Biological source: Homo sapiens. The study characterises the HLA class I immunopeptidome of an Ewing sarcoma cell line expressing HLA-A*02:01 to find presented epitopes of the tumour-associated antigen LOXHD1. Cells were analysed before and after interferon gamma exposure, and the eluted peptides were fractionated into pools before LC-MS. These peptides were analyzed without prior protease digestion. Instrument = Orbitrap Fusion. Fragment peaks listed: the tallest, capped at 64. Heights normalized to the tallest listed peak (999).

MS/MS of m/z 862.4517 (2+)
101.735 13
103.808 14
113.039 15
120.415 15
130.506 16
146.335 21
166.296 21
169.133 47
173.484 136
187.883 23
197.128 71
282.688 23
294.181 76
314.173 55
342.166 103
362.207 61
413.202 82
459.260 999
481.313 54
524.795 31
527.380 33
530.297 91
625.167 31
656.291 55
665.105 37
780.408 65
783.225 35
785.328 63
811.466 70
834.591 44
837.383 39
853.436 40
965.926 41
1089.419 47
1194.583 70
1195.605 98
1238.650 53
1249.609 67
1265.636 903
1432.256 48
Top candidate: [Acetyl]-ADLANEEKPAIAPPVF (confident)
Modified residues: acetylation on the N-terminus
Formula: C79H122N18O25
Theoretical neutral mass: 1722.8829 Da
Mass error: +3.5 ppm
Bonds covered: 8 of 15
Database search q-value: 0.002
Protein match: Ran-binding protein 3 (RANBP3, Q9H6Z4)
Species: Homo sapiens
Neutral mass: 1722.889 Da
Order not shown by the fragments: A1-L3, N5-E6, P9-I11, P14-F16
Peaks accounted for: {"y(4)": 459.260, "b(12)": 1265.636, "b(3)": 342.166, "y(5)": 530.297, "b(4)": 413.202, "int(PPV)": 294.181, "int(PV)": 197.128, "y(8)": 811.466, "b(7)": 785.328, "y(3)": 362.207, "a(3)": 314.173, "b(6)": 656.291, "int(PV-28)": 169.133, "parent-18(2+)": 853.436}